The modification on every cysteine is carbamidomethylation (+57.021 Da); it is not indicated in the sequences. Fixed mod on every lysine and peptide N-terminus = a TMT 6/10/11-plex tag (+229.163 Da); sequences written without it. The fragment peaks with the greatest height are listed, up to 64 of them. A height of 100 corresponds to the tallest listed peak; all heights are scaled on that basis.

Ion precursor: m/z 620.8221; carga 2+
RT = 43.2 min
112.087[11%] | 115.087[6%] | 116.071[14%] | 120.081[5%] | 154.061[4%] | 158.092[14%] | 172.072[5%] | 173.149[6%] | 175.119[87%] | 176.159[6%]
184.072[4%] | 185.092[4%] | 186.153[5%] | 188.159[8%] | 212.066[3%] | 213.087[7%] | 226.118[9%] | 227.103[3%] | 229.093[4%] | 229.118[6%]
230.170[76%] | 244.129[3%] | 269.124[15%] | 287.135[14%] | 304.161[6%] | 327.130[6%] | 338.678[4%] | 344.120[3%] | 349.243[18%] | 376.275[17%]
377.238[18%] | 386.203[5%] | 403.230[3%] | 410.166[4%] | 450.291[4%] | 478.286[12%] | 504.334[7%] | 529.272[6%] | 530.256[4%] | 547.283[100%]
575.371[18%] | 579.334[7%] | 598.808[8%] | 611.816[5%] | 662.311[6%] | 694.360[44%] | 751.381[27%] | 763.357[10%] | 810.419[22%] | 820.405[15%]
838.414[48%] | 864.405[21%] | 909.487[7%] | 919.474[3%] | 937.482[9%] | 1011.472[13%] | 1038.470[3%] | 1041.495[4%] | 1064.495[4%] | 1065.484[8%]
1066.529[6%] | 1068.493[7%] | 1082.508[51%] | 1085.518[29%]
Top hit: FTTDGSVER, 99%
PTMs: only the fixed ones | Molecular formula: C50[13C]4H86N13[15N]O19 | Error: -0.1 ppm | Measured neutral mass: 1239.630 Da | Order taken from the database: none
Fragment assignments: y1 at 175.119, y2 at 304.161, y3 at 403.230, y5 at 547.283, y6 at 662.311, y7 at 763.357, y8 at 864.405, b1 at 377.238, b2 at 478.286, b3 at 579.334, b4 at 694.360, b5 at 751.381, b6 at 838.414, b7 at 937.482, b8 at 1066.529, y1-17 at 158.092, y2-17 at 287.135, y3-17 at 386.203, y5-18 at 529.272, y5-17 at 530.256, b6-18 at 820.405, b7-18 at 919.474, a1 at 349.243, a2 at 450.291, a6 at 810.419, a7 at 909.487, parent-18^2+ at 611.816, internal-GSV-18 at 226.118, internal-VE at 229.118, internal-GSV at 244.129, imm. R-17 at 112.087, imm. F at 120.081, cleaved tag at 230.170

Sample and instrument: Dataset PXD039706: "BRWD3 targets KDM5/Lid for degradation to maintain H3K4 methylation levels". The origin of the sample is Drosophila melanogaster. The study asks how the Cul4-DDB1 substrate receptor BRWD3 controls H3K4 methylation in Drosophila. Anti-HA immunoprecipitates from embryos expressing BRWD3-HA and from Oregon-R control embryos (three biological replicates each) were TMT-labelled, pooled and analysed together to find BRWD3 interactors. Conditions of this sample: material: embryos; time: 18-24 h after egg laying; extract: anti-HA immunoprecipitation; mixed conditions: BRWD3-HA IP and Oregon-R control IP, 3 replicates each. The digesting enzyme was trypsin. Fragmentation was carried out by HCD, with Orbitrap Fusion as the instrument.